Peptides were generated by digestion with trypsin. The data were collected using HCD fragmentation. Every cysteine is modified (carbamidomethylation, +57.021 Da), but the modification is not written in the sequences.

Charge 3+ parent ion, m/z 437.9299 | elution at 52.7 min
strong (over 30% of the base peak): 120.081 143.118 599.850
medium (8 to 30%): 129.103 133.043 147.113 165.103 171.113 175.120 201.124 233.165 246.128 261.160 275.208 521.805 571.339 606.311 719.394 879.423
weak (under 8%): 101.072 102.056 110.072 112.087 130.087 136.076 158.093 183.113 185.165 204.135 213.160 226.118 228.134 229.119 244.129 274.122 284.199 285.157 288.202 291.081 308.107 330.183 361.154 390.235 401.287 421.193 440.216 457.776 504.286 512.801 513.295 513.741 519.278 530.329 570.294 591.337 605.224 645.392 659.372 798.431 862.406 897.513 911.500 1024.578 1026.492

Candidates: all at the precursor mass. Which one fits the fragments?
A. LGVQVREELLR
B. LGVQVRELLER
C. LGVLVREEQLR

LGVQVREELLR (A).

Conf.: 0.99
Annotated peaks: y1 at 175.12, y2 at 288.20, y3 at 401.29, y4 at 530.33, y5 at 659.37, y7^2 at 457.78, y8^2 at 521.81, y9^2 at 571.34, y10^2 at 599.85, b2 at 171.11, b8 at 911.50, b9 at 1024.58, y1-NH3 at 158.09, y7-NH3 at 897.51, y10-NH3^2 at 591.34, b9-NH3^2 at 504.29, a2 at 143.12, int VQ at 228.13, int GVQ at 285.16, imm(Q) at 101.07, imm(E) at 102.06, imm(R-NH3) at 112.09
Likely co-fragmented peptide: AVLFCLSEDKK/3 at m/z 437.23, with y1 at 147.11, y2 at 275.21, b3 at 284.20, y3 at 390.24, y4 at 519.28, y5 at 606.31, y6 at 719.39, y7 at 879.42, y8 at 1026.49